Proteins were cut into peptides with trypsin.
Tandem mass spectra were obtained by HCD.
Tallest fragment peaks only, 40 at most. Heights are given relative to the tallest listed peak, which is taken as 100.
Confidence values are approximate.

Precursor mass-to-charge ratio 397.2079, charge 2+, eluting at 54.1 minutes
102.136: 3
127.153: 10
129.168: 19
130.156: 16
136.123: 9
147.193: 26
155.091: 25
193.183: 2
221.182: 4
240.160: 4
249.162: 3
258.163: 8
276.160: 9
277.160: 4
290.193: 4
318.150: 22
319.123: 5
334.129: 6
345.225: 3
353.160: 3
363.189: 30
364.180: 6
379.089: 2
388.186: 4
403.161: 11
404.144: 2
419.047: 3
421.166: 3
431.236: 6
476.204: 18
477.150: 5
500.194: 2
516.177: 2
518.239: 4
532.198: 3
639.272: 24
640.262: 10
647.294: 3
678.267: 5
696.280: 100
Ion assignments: 276.160 [y_2], 363.189 [y_3], 318.150 [b_3], 431.236 [b_4], 277.160 [y_2 isotope]
Leading candidate: PGYLSEK
P(correct): 0.99
Modified residues: none; Formula: C36H56N8O12; Monoisotopic mass: 792.4018 Da; Precursor error: -0.7 ppm; Share of listed intensity explained: 16%; Cleavages seen: 3 of 6; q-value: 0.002; Residues whose order the peaks leave open: P1-Y3, E6-K7